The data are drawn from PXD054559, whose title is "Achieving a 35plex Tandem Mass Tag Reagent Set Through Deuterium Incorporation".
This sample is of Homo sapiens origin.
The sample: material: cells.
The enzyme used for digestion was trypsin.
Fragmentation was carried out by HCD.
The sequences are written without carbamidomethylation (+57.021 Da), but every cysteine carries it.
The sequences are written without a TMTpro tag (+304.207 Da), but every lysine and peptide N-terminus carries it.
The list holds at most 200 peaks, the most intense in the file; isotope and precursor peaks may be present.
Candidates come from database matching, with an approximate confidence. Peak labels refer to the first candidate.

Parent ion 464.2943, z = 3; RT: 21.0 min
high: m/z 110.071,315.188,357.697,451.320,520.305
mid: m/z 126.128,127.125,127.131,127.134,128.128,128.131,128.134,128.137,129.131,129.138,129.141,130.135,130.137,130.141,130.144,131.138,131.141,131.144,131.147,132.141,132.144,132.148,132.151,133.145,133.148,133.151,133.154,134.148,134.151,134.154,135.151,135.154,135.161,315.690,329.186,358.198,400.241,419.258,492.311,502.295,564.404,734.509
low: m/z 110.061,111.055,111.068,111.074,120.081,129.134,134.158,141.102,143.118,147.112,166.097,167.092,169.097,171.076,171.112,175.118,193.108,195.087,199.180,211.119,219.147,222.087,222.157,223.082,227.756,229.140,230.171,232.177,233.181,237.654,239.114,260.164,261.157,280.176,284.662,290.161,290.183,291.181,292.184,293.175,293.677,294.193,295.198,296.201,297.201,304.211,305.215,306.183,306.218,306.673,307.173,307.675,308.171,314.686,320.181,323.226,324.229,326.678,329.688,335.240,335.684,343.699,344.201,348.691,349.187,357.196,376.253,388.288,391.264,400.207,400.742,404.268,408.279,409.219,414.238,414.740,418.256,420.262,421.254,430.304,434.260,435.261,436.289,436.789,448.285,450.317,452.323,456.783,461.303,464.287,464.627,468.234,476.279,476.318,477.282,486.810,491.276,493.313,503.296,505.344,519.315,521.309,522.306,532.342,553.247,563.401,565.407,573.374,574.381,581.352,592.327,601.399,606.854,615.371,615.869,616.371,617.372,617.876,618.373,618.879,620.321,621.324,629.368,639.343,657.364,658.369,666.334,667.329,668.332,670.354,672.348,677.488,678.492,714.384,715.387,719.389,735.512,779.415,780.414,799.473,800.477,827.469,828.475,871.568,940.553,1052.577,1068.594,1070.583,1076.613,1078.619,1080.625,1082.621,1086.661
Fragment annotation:
451.320 y(1)
564.404 y(2)
677.488 y(3)
734.509 y(4)
871.568 y(5)
436.289 y(5)++
486.810 y(6)++
419.258 b(1)
520.305 b(2)
657.364 b(3)
329.186 b(3)++
714.384 b(4)
357.697 b(4)++
827.469 b(5)
414.238 b(5)++
940.553 b(6)
502.295 b(2)-H2O
320.181 b(3)-H2O++
348.691 b(4)-H2O++
349.187 b(4)-NH3++
391.264 a(1)
492.311 a(2)
629.368 a(3)
799.473 a(5)
143.118 int(GL-CO)
167.092 int(HG-CO)
171.112 int(GL)
195.087 int(HG)
211.119 int(TH-CO)
239.114 int(TH)
308.171 int(HGL)
409.219 int(THGL)
421.254 int(HGLI)
110.071 imm(H)
305.215 cleaved tag
126.128 reporter
127.125 reporter
127.131 reporter
127.134 reporter
128.128 reporter
128.131 reporter
128.134 reporter
128.137 reporter
129.131 reporter
129.134 reporter
129.138 reporter
129.141 reporter
130.135 reporter
130.137 reporter
130.141 reporter
130.144 reporter
131.138 reporter
131.141 reporter
131.144 reporter
131.147 reporter
132.141 reporter
132.144 reporter
132.148 reporter
132.151 reporter
133.145 reporter
133.148 reporter
133.151 reporter
133.154 reporter
134.148 reporter
134.151 reporter
134.154 reporter
134.158 reporter
135.151 reporter
135.154 reporter
135.161 reporter
111.074 imm(H) 13C
306.218 cleaved tag 13C
329.688 b(3)++ 13C
358.198 b(4)++ 13C
414.740 b(5)++ 13C
420.262 b(1) 13C
436.789 y(5)++ 13C
452.323 y(1) 13C
493.313 a(2) 13C
503.296 b(2)-H2O 13C
521.309 b(2) 13C
565.407 y(2) 13C
658.369 b(3) 13C
678.492 y(3) 13C
715.387 b(4) 13C
735.512 y(4) 13C
800.477 a(5) 13C
828.475 b(5) 13C
Best match: NTHGLIK, 0.99
PTMs: only the fixed ones
Chemical formula: C50[13C]14H109N13[15N]4O16
Calculated mass: 1389.8589 Da
Error: +1.5 ppm
Share of listed intensity explained: 81%
Cleavages seen: 6 of 6
Source protein: Focadhesin (FOCAD, Q5VW36)
Position in protein: 97-103
Protein's organism: Homo sapiens
Measured neutral mass: 1389.861 Da